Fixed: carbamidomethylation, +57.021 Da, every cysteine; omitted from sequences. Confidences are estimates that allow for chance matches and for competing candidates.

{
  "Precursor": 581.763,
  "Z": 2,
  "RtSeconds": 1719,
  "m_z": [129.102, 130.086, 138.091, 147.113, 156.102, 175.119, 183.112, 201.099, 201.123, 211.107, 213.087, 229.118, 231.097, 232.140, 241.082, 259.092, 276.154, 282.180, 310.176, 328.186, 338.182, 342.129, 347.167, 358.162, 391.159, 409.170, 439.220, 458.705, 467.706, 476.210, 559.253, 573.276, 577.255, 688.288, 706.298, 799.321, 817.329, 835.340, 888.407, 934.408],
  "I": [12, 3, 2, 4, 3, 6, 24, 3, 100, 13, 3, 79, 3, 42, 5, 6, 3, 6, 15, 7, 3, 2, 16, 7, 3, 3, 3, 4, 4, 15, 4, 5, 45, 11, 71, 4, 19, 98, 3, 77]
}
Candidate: EVVEETEN(+0.98)GR
Posterior probability: 99%
Close rivals: n/a
Modified residues: deamidation on N8 | Theoretical neutral mass: 1161.5150 Da | Backbone bonds with an ion: 8 of 9 | Precursor neutral mass: 1161.511 Da | Order not shown by the fragments: E1-V2
Annotation: a2 (201.12), y7 (835.34), b2 (229.12), y8 (934.41), y6 (706.30), y5 (577.26), y2 (232.14), y7-H2O (817.33), y3 (347.17), b3-H2O (310.18), y4 (476.21), b2-H2O (211.11), y6-H2O (688.29), b3 (328.19), internal VEE (358.16), internal EE (259.09), y1 (175.12), internal EE-H2O (241.08), y8-H2O(2+) (458.71), y8(2+) (467.71), b4-H2O (439.22), y7-H2O(2+) (409.17), internal ET (231.10), internal ET-H2O (213.09)

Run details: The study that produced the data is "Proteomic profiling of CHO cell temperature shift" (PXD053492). Biological source: Cricetulus griseus. The sample: strain: CHO-K1 (monoclonal antibody producing); material: cells; medium: SFM-II; treatment: temperature shift to 31 °C. The digesting enzyme was trypsin. These are HCD spectra acquired on Orbitrap Eclipse.